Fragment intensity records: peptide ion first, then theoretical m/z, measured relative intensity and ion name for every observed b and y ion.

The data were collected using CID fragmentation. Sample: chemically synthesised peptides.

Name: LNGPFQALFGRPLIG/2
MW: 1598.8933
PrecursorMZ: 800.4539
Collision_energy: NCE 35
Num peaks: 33
285.156 10 b3
302.207 20 y3
382.208 10 b4
399.260 390 y4
436.771 20 y8++
472.290 20 y9++
529.277 50 b5
536.319 40 y10++
555.361 230 y5
601.327 50 b11++
609.853 40 y11++
612.383 999 y6
649.854 260 b12++
657.336 120 b6
658.380 200 y12++
686.890 450 y13++
706.396 669 b13++
728.373 160 b7
743.912 160 y14++
759.451 669 y7
762.938 749 b14++
841.457 40 b8
872.535 430 y8
943.572 280 y9
988.525 140 b9
1045.547 30 b10
1071.631 90 y10
1201.648 569 b11
1218.699 20 y11
1298.700 20 b12
1315.752 50 y12
1372.774 40 y13
1411.784 30 b13

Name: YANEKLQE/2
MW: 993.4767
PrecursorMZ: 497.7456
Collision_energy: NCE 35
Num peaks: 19
148.060 80 y1
235.108 400 b2
259.153 60 y4++
276.119 60 y2
303.648 10 b5++
323.674 40 y5++
349.151 130 b3
380.695 80 y6++
389.203 60 y3
416.214 310 y7++
424.219 250 b7++
478.193 100 b4
517.298 150 y4
606.288 50 b5
646.341 210 y5
719.372 160 b6
760.384 999 y6
831.421 140 y7
847.431 420 b7

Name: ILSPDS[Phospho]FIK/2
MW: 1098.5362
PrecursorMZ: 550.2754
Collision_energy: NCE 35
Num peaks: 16
227.175 310 b2
260.197 30 y2
314.207 150 b3
345.149 10 y5++
393.675 350 y6++
407.265 50 y3
437.191 30 y7++
493.733 460 y8++
526.287 40 b5
689.291 60 y5
693.286 40 b6
786.343 10 y6
840.354 10 b7
873.375 999 y7
953.438 20 b8
986.459 80 y8

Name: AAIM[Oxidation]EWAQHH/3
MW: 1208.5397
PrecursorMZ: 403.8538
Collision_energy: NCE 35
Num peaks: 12
143.081 70 b2
211.101 20 y3++
256.166 10 b3
339.659 70 y5++
421.194 20 y3
477.698 829 y7++
492.231 40 y4
527.742 10 b9++
532.244 10 b5
534.240 999 y8++
569.759 180 y9++
807.353 10 y6

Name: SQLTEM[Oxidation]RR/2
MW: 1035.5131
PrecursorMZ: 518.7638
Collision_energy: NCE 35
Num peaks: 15
175.119 739 y1
216.098 360 b2
304.153 280 y4++
329.182 250 b3
331.220 40 y2
354.677 280 y5++
411.219 999 y6++
430.230 120 b4
431.708 80 b7++
475.248 280 y7++
478.255 649 y3
559.272 30 b5
708.346 569 y5
821.430 330 y6
862.409 799 b7

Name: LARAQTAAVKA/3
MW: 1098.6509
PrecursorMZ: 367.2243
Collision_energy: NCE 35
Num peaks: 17
185.128 87 b2
218.150 87 y2
230.150 87 y5++
270.666 130 b5++
280.674 87 y6++
317.218 174 y3
321.190 217 b6++
341.230 87 b3
388.255 999 y4
392.227 87 b8++
458.272 434 y9++
459.293 478 y5
493.791 348 y10++
505.809 87 b10++
540.325 130 b5
560.340 174 y6
641.373 87 b6

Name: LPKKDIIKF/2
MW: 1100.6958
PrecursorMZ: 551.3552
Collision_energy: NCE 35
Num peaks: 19
211.144 20 b2
294.181 120 y2
339.239 40 b3
348.226 10 b6++
404.768 20 b7++
407.265 30 y3
446.287 200 y7++
467.334 30 b4
468.816 999 b8++
494.813 559 y8++
520.349 80 y4
582.361 50 b5
635.376 50 y5
695.445 100 b6
763.471 90 y6
808.529 370 b7
891.566 70 y7
936.624 20 b8
988.619 20 y8

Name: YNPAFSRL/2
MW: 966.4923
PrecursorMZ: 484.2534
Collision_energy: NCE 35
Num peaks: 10
278.114 500 b2
345.700 569 y6++
375.235 60 y3
402.722 20 y7++
418.706 110 b7++
446.203 50 b4
522.303 100 y4
593.341 50 y5
690.393 999 y6
836.405 20 b7

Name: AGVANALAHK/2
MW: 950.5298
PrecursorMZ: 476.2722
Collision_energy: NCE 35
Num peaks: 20
147.113 46 y1
228.134 302 b3
284.172 116 y2
299.171 93 b4
327.190 23 y6++
355.209 256 y3
362.709 372 y7++
403.219 70 b9++
412.243 534 y8++
413.214 46 b5
440.754 488 y9++
468.293 999 y4
484.251 46 b6
539.330 488 y5
597.336 46 b7
653.373 604 y6
668.373 46 b8
724.410 627 y7
805.432 186 b9
823.478 93 y8

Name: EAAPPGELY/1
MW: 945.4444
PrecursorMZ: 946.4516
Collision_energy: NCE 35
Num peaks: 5
578.282 30 y5
652.294 90 b7
675.335 999 y6
746.372 140 y7
765.378 170 b8

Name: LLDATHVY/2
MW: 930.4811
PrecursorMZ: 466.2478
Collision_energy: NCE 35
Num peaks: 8
182.081 240 y1
227.175 280 b2
326.177 20 b6++
375.711 20 b7++
409.706 20 y7++
705.320 999 y6
750.414 390 b7
818.404 60 y7

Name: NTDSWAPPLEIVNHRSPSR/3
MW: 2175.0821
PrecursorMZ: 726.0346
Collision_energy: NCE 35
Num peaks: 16
216.098 20 b2
331.125 20 b3
418.157 30 b4
533.299 10 y9++
604.236 40 b5
654.363 20 y11++
675.273 120 b6
702.889 30 y12++
751.415 999 y13++
786.934 649 y14++
787.884 180 b14++
879.974 280 y15++
923.490 210 y16++
981.003 370 y17++
982.463 170 b9
1001.492 10 b18++

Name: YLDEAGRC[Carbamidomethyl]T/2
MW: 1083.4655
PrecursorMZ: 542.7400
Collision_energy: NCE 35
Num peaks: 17
277.155 260 b2
280.096 60 y2
392.182 170 b3
404.666 20 y7++
436.197 50 y3
461.208 20 y8++
483.211 220 b8++
493.219 500 y4
521.224 170 b4
564.256 350 y5
592.261 150 b5
649.283 10 b6
693.298 210 y6
805.384 100 b7
808.325 999 y7
921.409 40 y8
965.415 30 b8